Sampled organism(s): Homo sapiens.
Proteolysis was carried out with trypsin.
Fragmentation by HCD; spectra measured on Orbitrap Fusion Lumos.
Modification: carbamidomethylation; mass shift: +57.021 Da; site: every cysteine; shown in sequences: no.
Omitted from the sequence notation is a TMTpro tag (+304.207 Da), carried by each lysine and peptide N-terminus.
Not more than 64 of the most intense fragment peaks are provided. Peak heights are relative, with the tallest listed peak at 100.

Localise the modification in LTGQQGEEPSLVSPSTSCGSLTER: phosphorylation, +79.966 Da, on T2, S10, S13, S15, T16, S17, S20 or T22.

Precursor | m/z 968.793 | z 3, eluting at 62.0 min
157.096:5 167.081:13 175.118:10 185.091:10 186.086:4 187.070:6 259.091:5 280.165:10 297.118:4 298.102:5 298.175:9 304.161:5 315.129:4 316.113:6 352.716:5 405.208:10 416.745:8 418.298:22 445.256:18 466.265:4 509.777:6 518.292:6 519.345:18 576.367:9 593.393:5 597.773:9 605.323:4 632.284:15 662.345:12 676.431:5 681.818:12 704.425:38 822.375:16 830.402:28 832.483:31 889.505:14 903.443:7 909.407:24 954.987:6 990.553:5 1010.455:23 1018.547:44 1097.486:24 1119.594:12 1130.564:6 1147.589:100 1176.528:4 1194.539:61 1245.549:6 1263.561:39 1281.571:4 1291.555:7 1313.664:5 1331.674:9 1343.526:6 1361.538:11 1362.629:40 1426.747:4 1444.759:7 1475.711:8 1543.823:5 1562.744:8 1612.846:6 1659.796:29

Judged by y11^2 at 597.773, y10 at 1097.486 and y11 at 1194.539, the fit is to S13 and not to S15. There is a fit between b10 at 1331.674, y12 at 1361.538 and b11 at 1444.759 and S13, and none between b10 at 1331.674, y12 at 1361.538 and b11 at 1444.759 and S10. y9 at 1010.455, y10 at 1097.486 and y11 at 1194.539 can be explained by S13 but not by T16. It sits on S13: LTGQQGEEPSLVS(ph)PSTSCGSLTER.

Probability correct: 99%
Fragment ions: {"157.096": "int. PS-CO", "167.081": "int. PS-H2O", "175.118": "y1", "185.091": "int. PS", "186.086": "int. GQ", "187.070": "int. GE", "259.091": "int. EE", "280.165": "int. PSL-H2O", "297.118": "int. QGE-H2O", "298.102": "int. GEE-H2O", "298.175": "int. PSL", "304.161": "y2", "315.129": "int. QGE", "316.113": "int. GEE", "405.208": "y3", "418.298": "b1", "518.292": "y4", "519.345": "b2", "576.367": "b3", "597.773": "y11^2", "605.323": "y5", "632.284": "y12-H3PO4^2", "662.345": "y6", "676.431": "a4", "681.818": "y13-H3PO4^2", "704.425": "b4", "822.375": "y7", "830.402": "y16-H3PO4^2", "832.483": "b5", "889.505": "b6", "909.407": "y8", "990.553": "a7", "1010.455": "y9", "1018.547": "b7", "1097.486": "y10", "1119.594": "a8", "1130.564": "b8-NH3", "1147.589": "b8", "1176.528": "y11-H2O", "1194.539": "y11", "1263.561": "y12-H3PO4", "1313.664": "b10-H2O", "1331.674": "b10", "1343.526": "y12-H2O", "1361.538": "y12", "1362.629": "y13-H3PO4", "1426.747": "b11-H2O", "1444.759": "b11", "1475.711": "y14-H3PO4", "1543.823": "b12", "1562.744": "y15-H3PO4", "1612.846": "b13-H3PO4", "1659.796": "y16-H3PO4"}